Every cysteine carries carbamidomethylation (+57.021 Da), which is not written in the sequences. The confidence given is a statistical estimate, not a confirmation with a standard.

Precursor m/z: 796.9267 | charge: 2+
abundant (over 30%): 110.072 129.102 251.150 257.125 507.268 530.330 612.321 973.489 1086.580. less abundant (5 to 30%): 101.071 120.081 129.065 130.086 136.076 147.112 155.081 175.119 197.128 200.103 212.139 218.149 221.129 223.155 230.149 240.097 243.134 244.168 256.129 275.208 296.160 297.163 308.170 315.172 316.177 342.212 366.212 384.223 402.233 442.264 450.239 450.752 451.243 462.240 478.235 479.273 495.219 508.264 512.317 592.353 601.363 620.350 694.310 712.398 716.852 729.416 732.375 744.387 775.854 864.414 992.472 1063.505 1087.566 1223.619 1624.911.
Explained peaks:
147.112  y(1) +K
275.208  y(2) +K
530.330  y(5) +PGT
601.363  y(6) +A
729.416  y(7) +Q
973.489  y(9) +ED
1086.580  y(10) +I
1223.619  y(11) +H
612.321  y(11)^2
129.065  b(2) +GA
200.103  b(3) +A
257.125  b(4) +G
507.268  b(6) +IH
620.350  b(7) +I
864.414  b(9) +ED
992.472  b(10) +Q
1063.505  b(11) +A
129.102  y(1)-18
130.086  y(1)-17
512.317  y(5)-18
712.398  y(7)-17
478.235  y(9)-18^2
101.071  a(2)
479.273  a(6)
592.353  a(7)
155.081  int. PG
212.139  int. TK-18
223.155  int. IH-28
230.149  int. TK
243.134  int. IE
251.150  int. IH
256.129  int. PGT
308.170  int. GIH
384.223  int. PGTK
495.219  int. HIED
110.072  imm. H
Possible sequences:
- GAAGIHIEDQAPGTKK - high
PTMs: none; Monoisotopic mass: 1591.8318 Da; Explained intensity: 73%; Cleavages seen: 11 of 15; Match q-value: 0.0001; Taxon: Neurospora crassa; Observed mass: 1591.839 Da; Residues whose order the peaks leave open: G1-A2, E8-D9, P12-T14

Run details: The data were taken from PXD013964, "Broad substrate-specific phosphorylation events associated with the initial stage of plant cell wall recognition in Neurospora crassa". The biological source of the sample is Neurospora crassa. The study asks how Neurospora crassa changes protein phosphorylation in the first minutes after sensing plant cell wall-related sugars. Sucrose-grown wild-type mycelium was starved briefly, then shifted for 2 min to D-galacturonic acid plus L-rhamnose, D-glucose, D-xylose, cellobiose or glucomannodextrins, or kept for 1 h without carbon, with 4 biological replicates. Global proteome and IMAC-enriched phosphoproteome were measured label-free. Experimental condition: strain: FGSC 2489; genotype: wild type; medium: Vogel's salts, pre-grown on 2% sucrose; treatment: glucomannodextrins; dose: 2 mM; time: 2 minute. The protease here was trypsin. The measurements were made on Q Exactive.